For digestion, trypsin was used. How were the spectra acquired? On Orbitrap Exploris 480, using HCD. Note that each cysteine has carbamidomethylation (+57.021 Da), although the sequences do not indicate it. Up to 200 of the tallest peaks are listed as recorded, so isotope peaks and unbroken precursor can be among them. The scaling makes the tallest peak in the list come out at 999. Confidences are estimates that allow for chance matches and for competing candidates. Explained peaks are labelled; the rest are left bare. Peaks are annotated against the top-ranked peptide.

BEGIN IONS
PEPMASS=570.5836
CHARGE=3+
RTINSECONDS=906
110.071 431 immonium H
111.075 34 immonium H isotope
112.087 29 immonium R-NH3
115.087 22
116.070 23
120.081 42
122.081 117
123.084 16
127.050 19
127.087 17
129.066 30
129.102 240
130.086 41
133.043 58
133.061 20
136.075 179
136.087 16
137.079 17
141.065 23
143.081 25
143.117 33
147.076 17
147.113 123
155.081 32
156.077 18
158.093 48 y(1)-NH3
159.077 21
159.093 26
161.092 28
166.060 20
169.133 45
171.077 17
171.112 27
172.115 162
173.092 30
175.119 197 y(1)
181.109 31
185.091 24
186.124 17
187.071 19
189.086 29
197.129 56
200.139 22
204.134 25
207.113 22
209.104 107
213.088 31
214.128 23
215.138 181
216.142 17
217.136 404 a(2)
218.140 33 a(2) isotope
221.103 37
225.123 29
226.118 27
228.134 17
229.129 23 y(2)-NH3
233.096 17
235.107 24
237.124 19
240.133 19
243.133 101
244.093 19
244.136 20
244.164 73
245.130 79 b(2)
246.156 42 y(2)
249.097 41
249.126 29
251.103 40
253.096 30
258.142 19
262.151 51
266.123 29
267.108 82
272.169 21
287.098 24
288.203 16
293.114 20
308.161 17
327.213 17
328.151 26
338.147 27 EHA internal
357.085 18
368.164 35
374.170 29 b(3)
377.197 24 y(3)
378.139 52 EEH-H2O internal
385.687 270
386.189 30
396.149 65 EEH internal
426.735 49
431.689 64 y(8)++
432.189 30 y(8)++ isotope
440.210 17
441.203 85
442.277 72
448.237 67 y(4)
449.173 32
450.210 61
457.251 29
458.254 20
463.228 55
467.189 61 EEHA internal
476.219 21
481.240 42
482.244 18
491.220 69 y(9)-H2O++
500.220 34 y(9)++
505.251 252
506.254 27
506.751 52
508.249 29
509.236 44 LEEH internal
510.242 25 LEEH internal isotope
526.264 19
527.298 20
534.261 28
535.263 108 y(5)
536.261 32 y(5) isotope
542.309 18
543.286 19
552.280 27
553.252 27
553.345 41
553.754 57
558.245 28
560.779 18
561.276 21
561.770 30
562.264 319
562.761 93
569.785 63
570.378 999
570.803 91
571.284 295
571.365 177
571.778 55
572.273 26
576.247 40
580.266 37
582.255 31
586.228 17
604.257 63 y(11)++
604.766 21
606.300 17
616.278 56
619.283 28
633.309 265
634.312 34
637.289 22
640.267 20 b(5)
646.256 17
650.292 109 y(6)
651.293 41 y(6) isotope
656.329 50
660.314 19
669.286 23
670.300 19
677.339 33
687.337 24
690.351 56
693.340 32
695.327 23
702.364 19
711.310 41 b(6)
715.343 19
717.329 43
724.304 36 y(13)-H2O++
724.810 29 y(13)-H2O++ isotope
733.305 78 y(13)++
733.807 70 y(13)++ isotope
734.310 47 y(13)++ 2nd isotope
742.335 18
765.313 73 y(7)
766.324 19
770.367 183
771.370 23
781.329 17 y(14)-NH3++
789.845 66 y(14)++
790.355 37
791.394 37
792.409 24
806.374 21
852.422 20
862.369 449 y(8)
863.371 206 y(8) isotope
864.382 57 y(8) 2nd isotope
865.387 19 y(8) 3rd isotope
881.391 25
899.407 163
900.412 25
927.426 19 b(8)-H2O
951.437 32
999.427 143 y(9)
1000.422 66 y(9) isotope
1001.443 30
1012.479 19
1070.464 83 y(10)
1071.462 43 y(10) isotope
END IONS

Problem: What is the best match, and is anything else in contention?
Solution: MLEEHAHPDDSAMAR
Posterior probability: 99%

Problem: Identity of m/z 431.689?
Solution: m/z 431.689 is labelled y(8)++, which refers to the last 8 residues (PDDSAMAR), charge 2+.